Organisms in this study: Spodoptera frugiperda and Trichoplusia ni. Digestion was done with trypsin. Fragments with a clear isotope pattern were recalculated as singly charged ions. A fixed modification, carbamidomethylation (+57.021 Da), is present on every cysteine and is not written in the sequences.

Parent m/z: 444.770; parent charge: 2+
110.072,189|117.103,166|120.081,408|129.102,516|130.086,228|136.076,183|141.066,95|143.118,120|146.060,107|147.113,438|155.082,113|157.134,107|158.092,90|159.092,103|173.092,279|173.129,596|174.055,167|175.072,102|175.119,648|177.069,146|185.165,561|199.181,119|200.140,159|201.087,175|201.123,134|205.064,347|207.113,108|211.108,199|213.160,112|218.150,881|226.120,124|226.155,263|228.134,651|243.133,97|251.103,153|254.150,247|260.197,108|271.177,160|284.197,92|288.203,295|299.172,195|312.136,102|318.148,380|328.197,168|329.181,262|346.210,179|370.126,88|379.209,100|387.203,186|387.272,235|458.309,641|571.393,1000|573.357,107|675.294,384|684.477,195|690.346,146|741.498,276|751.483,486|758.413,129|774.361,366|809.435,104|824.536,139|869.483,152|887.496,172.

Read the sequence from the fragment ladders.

The 2+ precursor ion, m/z 444.770, has neutral mass 887.525 Da.

From a start of water plus a proton (19.018), the y ions read from the C-terminal end:
y1 175.119: +156.101 = R
y2 288.203: +113.084 = L/I
y3 387.272: +99.069 = V
y4 458.309: +71.037 = A
y5 571.393: +113.084 = L/I
y6 684.477: +113.084 = L/I
y7 741.498: +57.021 = G
What is left from the last y ion to MH+: 147.03 = M(+15.99)

b fragments, read from the N-terminus, starting with one proton (1.007):
b2 205.064: +204.057 = maybe G + M(+15.99); order not shown
b3 318.148: +113.084 = L/I

The peptide comes out as M[Oxidation]GLLAVIR, calculated mass 887.526 Da. The ladders do not distinguish L from I.

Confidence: 99%
Peak identities:
175.119  y(1)
288.203  y(2)
387.272  y(3)
458.309  y(4)
571.393  y(5)
684.477  y(6)
741.498  y(7)
205.064  b(2)
318.148  b(3)
158.092  y(1)-17
271.177  y(2)-17
141.066  b(2)-64
254.150  b(3)-64
177.069  a(2)
284.197  int. GLL